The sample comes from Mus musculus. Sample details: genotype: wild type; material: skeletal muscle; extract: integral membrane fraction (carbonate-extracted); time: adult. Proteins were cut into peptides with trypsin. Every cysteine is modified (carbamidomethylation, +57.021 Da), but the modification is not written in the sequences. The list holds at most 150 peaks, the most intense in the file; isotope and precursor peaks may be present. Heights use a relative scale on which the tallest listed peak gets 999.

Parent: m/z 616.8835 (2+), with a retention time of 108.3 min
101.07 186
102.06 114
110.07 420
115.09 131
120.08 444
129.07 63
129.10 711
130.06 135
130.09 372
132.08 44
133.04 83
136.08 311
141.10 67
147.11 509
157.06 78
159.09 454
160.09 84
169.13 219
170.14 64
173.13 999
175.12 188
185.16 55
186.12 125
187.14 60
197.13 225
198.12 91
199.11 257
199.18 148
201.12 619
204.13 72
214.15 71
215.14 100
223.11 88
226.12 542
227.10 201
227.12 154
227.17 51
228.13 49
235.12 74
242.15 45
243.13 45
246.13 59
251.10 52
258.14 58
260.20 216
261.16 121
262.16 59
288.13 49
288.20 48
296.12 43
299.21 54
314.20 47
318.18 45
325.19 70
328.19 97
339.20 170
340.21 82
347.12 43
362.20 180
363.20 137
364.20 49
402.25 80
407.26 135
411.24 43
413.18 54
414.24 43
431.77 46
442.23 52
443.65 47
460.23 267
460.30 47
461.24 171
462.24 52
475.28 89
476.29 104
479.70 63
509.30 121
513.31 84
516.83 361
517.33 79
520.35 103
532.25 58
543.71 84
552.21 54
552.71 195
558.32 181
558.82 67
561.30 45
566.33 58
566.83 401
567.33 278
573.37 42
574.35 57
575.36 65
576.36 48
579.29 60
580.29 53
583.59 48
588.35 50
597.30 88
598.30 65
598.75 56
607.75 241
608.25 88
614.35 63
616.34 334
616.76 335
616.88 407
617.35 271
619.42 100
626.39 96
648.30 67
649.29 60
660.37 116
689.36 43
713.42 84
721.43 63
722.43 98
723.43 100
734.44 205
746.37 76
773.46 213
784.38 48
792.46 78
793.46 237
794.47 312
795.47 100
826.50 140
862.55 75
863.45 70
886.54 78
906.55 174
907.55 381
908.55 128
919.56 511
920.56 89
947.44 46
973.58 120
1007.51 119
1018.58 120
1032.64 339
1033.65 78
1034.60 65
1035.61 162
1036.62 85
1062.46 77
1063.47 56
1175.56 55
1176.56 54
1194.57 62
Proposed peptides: {"SLLGKDVLFLK": "99%"}
Formula: C59H101N13O15; Calculated mass: 1231.7540 Da; Mass error: -1.3 ppm; From protein: Phosphoglycerate kinase 1 (Pgk1, P09411); Location: 87-97; Taxon: Mus musculus; Precursor neutral mass: 1231.752 Da; Residues the ladder does not order: none
Peaks accounted for: 120.08 Imm-F, 129.10 y(1)-H2O, 130.09 y(1)-NH3, 147.11 y(1), 173.13 a(2), 201.12 b(2), 260.20 y(2), 299.21 internal-LGK, 314.20 b(3), 328.19 internal-DVL, 407.26 y(3), 414.24 internal-LGKD, 431.77 y(7)++, 516.83 y(9)++, 517.33 y(9)++ 13C, 520.35 y(4), 573.37 y(10)++, 614.35 b(6), 616.88 parent++, 619.42 y(5), 713.42 b(7), 734.44 y(6), 826.50 b(8), 862.55 y(7), 919.56 y(8), 920.56 y(8) 13C, 973.58 b(9), 1032.64 y(9), 1033.65 y(9) 13C
Likely co-fragmented peptide: VPQIAFVITGGK/2 at m/z 615.37, with 197.13 b(2), 204.13 y(2), 261.16 y(3), 325.19 b(3), 362.20 y(4), 574.35 y(6), 721.43 y(7), 792.46 y(8)